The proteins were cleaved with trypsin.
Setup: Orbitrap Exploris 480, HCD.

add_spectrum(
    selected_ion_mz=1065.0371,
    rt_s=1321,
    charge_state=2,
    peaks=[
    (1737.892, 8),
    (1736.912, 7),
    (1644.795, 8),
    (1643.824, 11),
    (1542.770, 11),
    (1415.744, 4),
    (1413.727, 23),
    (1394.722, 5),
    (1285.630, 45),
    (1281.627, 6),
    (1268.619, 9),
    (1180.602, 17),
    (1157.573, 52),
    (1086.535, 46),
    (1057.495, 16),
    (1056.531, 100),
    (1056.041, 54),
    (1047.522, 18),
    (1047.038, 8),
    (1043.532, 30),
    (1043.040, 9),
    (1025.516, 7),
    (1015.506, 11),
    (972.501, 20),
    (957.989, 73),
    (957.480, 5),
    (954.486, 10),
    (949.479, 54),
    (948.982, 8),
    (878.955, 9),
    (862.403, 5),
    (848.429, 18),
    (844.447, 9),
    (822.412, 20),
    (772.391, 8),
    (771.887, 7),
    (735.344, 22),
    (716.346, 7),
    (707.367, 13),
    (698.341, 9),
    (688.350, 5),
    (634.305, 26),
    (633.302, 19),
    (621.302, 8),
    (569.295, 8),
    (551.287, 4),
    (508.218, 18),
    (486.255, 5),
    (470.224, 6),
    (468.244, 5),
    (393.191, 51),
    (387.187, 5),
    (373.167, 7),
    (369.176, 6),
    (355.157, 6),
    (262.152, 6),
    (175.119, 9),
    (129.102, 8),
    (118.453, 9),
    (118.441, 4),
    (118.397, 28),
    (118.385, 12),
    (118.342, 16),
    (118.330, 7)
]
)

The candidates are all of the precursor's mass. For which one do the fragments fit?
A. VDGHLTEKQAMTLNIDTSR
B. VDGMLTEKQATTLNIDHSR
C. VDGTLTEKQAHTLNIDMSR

C - VDGTLTEKQAHTLNIDMSR. How many b and y ions does each candidate match? 4 for A, 5 for B and 27 for C.

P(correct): 99%
Fragment assignments:
y1 175.119
y2 262.152
b4-H2O 355.157
internal DGTL 387.187
y3 393.191
b5-H2O 468.244
b5 486.255
y4 508.218
b6-H2O 569.295
y5 621.302
a7 688.350
b7-H2O 698.341
y12^2 707.367
b7 716.346
y6 735.344
y13^2 771.887
y13^2 M+1 772.391
y14^2 822.412
b8 844.447
y7 848.429
y15^2 878.955
y17-H2O^2 948.982
y8 949.479
b9-H2O 954.486
y17^2 957.989
b9 972.501
y18^2 1015.506
b10 1043.532
p-H2O^2 1056.041
p-NH3^2 1056.531
y9 1086.535
y10 1157.573
b11 1180.602
y11 1285.630
b13 1394.722
y12 1413.727
y13 1542.770
y14 1643.824